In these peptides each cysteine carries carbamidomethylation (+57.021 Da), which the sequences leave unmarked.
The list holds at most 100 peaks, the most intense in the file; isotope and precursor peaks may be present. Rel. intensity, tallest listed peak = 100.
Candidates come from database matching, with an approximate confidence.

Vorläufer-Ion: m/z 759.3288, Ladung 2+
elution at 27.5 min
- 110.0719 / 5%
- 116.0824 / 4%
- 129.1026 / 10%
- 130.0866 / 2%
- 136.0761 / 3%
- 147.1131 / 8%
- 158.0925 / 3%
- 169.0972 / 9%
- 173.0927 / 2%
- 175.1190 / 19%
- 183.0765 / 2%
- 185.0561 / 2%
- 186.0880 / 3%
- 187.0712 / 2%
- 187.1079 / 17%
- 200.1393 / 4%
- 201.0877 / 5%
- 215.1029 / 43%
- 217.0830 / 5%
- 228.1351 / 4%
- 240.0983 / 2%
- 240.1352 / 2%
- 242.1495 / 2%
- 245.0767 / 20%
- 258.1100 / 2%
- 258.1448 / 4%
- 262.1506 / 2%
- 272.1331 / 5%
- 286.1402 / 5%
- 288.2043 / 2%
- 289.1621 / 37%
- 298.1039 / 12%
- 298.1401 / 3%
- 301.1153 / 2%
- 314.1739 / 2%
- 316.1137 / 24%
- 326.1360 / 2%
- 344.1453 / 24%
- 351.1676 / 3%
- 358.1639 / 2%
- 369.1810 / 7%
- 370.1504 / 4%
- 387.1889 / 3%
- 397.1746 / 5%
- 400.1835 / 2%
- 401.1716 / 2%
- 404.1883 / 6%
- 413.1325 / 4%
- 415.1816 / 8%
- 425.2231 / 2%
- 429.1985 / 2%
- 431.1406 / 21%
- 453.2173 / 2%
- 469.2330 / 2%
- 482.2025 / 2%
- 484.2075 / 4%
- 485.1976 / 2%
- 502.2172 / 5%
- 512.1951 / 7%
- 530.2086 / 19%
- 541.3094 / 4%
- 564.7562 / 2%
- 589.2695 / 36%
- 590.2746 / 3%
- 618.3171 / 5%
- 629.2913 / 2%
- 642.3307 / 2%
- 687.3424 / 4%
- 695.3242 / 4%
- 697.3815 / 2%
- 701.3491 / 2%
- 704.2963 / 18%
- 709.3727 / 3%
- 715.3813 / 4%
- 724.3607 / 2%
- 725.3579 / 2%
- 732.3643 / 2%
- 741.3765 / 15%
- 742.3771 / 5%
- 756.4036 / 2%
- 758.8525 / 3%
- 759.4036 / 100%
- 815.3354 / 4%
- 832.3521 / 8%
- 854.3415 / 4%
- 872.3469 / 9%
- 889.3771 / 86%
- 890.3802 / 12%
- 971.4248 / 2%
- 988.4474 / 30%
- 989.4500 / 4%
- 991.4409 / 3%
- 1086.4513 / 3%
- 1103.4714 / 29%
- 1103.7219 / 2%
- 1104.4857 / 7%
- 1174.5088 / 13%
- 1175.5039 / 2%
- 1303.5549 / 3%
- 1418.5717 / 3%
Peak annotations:
175.1190,y1
289.1621,y2
404.1883,y3
589.2695,y5
704.2963,y6
832.3521,y7
889.3771,y8
988.4474,y9
1103.4714,y10
1174.5088,y11
1303.5549,y12
1418.5717,y13
215.1029,b2
344.1453,b3
415.1816,b4
530.2086,b5
158.0925,y1-NH3
272.1331,y2-NH3
815.3354,y7-NH3
872.3469,y8-NH3
971.4248,y9-NH3
1086.4513,y10-NH3
326.1360,b3-H2O
397.1746,b4-H2O
512.1951,b5-H2O
187.1079,a2
387.1889,a4
502.2172,a5
173.0927,internal EA-CO
183.0765,internal EA-H2O
186.0880,internal GQ
187.0712,internal AD
201.0877,internal EA
217.0830,internal DE-CO
245.0767,internal DE
286.1402,internal ADV
298.1039,internal DEA-H2O
301.1153,internal GQD
316.1137,internal DEA
400.1835,internal DVGQ
431.1406,internal DEAD
590.2746,y5 13C
890.3802,y8 13C
989.4500,y9 13C
1175.5039,y11 13C
Likeliest peptide: VDEADVGQDGQDNR (confident, 99%)
Molecular formula: C58H92N20O28
Error: +2.7 ppm
Matched intensity: 66%
Backbone bonds with an ion: 12 of 13
Stretches of unproven order: G10-Q11

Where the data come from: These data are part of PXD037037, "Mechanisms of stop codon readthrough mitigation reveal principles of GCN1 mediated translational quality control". The study's record names Caenorhabditis elegans and Homo sapiens. Digestion was done with trypsin. Data were collected with HCD fragmentation on Q Exactive HF.